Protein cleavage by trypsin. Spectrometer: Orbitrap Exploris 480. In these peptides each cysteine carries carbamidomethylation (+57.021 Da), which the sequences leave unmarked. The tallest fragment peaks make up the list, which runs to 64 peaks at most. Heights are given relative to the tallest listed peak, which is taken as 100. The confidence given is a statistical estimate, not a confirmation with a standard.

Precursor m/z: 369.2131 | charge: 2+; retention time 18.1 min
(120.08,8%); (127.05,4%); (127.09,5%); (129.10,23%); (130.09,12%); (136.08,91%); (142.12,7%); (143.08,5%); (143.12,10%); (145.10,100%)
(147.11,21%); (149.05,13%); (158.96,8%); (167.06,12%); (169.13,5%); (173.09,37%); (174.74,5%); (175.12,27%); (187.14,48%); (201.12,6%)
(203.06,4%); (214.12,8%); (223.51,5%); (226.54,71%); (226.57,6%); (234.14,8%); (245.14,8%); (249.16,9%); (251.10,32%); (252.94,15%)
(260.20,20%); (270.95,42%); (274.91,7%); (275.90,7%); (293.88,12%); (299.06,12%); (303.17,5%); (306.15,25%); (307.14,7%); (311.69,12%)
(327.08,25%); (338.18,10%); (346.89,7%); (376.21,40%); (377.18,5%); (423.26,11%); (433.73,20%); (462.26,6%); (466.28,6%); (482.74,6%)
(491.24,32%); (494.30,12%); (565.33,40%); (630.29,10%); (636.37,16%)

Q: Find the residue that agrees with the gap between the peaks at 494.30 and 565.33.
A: Spacing 71.03 -> alanine (A), residue mass 71.04.

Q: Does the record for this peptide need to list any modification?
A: No reportable modification.

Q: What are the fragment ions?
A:
- 147.11: y1
- 260.20: y2
- 423.26: y3
- 494.30: y4
- 565.33: y5
- 636.37: y6
- 173.09: b2
- 129.10: y1-H2O
- 130.09: y1-NH3
- 145.10: a2
- 214.12: internal AAA
- 306.15: internal AAY
- 136.08: imm(Y)

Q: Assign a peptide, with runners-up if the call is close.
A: TAAAYIK
Certainty: 99%

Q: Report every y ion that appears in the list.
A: y1, y2, y3, y4, y5 and y6.